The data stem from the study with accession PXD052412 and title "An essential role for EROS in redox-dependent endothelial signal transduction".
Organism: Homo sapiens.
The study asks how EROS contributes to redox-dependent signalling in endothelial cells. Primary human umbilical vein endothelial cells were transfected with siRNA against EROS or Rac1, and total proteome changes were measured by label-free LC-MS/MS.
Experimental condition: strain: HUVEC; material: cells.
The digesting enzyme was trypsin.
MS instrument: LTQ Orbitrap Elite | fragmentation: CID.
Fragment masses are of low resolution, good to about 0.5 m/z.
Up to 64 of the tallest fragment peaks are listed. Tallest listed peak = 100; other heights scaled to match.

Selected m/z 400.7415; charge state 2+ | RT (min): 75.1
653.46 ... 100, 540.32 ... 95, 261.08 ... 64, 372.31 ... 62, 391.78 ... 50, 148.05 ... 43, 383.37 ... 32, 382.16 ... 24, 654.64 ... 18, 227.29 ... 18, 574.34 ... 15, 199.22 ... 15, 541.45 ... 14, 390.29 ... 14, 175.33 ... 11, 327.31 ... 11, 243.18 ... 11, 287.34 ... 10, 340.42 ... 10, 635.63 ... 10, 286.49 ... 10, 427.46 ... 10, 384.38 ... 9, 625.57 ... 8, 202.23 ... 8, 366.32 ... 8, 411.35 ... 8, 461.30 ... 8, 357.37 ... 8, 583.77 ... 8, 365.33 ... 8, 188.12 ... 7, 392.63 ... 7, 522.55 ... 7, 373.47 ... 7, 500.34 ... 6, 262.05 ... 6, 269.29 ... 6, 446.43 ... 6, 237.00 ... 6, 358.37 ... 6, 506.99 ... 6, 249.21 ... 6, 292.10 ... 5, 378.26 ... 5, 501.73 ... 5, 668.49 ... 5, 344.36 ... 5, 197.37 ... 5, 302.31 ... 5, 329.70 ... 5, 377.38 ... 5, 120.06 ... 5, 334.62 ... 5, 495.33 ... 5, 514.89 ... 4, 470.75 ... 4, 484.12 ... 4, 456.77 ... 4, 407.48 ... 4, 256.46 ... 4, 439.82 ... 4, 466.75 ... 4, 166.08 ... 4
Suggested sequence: ILLAELE [0.98]
Modifications: none
Chemical formula: C37H65N7O12
Monoisotopic mass: 799.4691 Da
Share of listed intensity explained: 54%
Observed mass: 799.468 Da
Ion assignments: 653.46 -> b6+ | 540.32 -> b5+ | 261.08 -> y2+ | 391.78 -> precursor-H2O++ | 148.05 -> y1+ | 654.64 -> b6+ isotope | 227.29 -> b2+ | 574.34 -> y5+ | 199.22 -> a2+ | 541.45 -> b5+ isotope | 390.29 -> y3+ | 243.18 -> y2-H2O+ | 340.42 -> b3+ | 411.35 -> b4+ | 461.30 -> y4+